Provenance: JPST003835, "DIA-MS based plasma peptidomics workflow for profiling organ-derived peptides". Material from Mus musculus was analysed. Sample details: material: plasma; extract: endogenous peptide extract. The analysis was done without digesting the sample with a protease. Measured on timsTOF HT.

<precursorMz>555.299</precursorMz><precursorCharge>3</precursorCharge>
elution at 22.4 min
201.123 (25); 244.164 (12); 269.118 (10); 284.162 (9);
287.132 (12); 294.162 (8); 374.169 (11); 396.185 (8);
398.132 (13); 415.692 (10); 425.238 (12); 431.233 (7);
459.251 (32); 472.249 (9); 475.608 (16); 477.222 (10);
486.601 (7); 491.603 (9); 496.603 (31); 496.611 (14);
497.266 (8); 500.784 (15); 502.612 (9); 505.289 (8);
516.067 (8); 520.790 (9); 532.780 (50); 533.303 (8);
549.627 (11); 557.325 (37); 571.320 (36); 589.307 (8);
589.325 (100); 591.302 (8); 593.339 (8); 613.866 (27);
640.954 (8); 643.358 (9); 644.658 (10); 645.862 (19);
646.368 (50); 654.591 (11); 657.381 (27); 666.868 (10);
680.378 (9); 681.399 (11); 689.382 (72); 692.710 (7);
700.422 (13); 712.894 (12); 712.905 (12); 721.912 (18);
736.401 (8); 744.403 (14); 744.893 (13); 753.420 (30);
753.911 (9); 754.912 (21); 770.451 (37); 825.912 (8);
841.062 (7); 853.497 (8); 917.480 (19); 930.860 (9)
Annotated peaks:
y2+ +PK 244.164
y4+ +NN 472.249
y5+ +V 571.320
y7+ +AK 770.451
y8+ +M(+15.99) 917.480
y8++ 459.251
y9++ +F 532.780
y10++ +L 589.325
y11++ +I 645.862
y12++ +S 689.382
y13++ +Q 753.420
y13+++ 502.612
b3+ +SAQ 287.132
b4+ +S 374.169
y9-CH4SO++ 500.784
y10-CH4SO++ 557.325
y11-CH4SO++ 613.866
y12-CH4SO++ 657.381
y12-H2O++ 680.378
y13-H2O++ 744.403
y13-NH3++ 744.893
precursor-NH3+++ 549.627
internal-SI 201.123
Top candidate: SAQSILFM(+15.99)AKVNNPK (prob. 0.99)
PTMs: oxidation on M8 | Elemental formula: C73H122N20O22S | Theoretical neutral mass: 1662.8763 Da | Explained intensity: 57% | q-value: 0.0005 | From protein: Serine protease inhibitor A3K (Serpina3k, P07759) | Position in protein: 404-418 | Residues whose order the peaks leave open: S1-A2, A9-K10, P14-K15